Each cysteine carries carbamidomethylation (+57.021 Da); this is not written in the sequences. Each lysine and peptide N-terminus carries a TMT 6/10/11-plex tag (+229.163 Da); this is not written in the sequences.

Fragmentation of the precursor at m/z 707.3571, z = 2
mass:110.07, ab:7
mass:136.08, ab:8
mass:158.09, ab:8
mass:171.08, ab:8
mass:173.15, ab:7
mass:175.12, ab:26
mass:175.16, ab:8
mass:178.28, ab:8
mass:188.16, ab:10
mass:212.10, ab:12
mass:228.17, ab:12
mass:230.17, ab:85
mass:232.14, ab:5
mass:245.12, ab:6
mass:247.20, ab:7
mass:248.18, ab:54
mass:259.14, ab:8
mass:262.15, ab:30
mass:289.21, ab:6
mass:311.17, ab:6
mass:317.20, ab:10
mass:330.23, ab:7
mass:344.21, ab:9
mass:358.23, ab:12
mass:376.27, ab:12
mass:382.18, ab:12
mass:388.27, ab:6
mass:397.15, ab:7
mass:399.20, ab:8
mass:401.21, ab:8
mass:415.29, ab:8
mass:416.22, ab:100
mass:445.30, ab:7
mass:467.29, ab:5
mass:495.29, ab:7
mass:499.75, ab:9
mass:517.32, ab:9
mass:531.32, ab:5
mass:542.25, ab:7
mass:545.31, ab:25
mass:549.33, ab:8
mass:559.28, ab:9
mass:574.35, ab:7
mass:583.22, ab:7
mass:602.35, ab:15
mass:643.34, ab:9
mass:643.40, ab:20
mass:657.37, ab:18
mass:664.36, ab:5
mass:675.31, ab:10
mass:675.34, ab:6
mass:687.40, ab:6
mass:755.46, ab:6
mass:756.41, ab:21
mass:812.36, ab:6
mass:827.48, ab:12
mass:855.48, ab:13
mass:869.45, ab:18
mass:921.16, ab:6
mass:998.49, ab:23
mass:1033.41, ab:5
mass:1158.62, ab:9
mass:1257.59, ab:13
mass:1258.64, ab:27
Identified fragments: 175.12 is y1, 232.14 is y2, 416.22 is y4, 675.31 is y7, 812.36 is y8, 317.20 is b1, 602.35 is b3, 998.49 is b7, 499.75 is b7^2, 158.09 is y1-NH3, 399.20 is y4-NH3, 289.21 is a1, 388.27 is a2, 574.35 is a3, 397.15 is internal HGSD, 110.07 is imm(H), 230.17 is cleaved tag
Sequences that fit:
1. SVWHGSDPSGR (0.99)
Modified residues: only the fixed ones
Backbone bonds with an ion: 6 of 10
From protein: Collagen alpha-1(XVIII) chain (Col18a1, P39061)
Location: 1708-1718
Protein's organism: Mus musculus
Observed mass: 1412.700 Da

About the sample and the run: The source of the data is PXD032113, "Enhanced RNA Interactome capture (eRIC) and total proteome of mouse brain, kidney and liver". The sample comes from Mus musculus. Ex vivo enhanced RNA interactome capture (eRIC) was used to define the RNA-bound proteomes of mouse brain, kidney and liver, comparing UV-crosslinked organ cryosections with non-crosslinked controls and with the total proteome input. The sample: strain: C57BL/6J; genotype: wild type. Proteins were proteolysed with trypsin. The spectra were recorded on Orbitrap Fusion Lumos.